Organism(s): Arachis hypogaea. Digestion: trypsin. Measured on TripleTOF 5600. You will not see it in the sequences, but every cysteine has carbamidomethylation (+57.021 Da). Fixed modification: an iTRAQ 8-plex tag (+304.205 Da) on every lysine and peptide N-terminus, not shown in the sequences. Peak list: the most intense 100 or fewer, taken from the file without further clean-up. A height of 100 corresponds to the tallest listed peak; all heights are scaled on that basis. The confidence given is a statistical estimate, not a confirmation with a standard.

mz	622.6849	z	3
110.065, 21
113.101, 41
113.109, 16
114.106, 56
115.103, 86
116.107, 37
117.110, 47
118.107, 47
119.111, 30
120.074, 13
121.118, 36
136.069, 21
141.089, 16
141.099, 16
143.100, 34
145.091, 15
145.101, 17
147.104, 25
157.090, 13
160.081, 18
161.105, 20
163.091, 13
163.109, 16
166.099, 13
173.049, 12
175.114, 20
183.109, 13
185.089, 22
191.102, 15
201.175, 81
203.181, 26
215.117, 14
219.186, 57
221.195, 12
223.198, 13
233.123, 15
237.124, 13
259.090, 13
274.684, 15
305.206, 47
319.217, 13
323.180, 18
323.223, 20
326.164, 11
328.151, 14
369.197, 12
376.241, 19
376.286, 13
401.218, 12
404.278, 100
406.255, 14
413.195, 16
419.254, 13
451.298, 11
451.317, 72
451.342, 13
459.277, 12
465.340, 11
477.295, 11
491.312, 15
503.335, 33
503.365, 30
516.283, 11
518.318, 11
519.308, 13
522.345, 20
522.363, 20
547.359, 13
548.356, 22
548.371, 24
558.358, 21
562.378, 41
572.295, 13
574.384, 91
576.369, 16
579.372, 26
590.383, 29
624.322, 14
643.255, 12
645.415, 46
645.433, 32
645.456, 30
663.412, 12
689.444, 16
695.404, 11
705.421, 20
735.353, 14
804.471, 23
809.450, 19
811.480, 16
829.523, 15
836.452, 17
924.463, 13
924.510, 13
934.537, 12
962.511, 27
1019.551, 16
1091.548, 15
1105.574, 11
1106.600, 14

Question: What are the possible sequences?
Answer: VVAAPSIDDDGAK
Confidence: confident, 99%

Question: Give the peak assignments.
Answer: [(404.278, "b(1)"), (574.384, "b(3)"), (115.103, "tag reporter"), (451.317, "y(1)"), (114.106, "tag reporter"), (117.110, "tag reporter"), (118.107, "tag reporter"), (113.101, "tag reporter"), (116.107, "tag reporter"), (121.118, "tag reporter"), (645.433, "b(4)"), (119.111, "tag reporter"), (579.372, "y(3)"), (522.363, "y(2)"), (1019.551, "y(7)-H2O"), (113.109, "tag reporter"), (829.523, "b(6)"), (924.463, "y(6)"), (376.286, "a(1)"), (643.255, "int. PSIDDD")]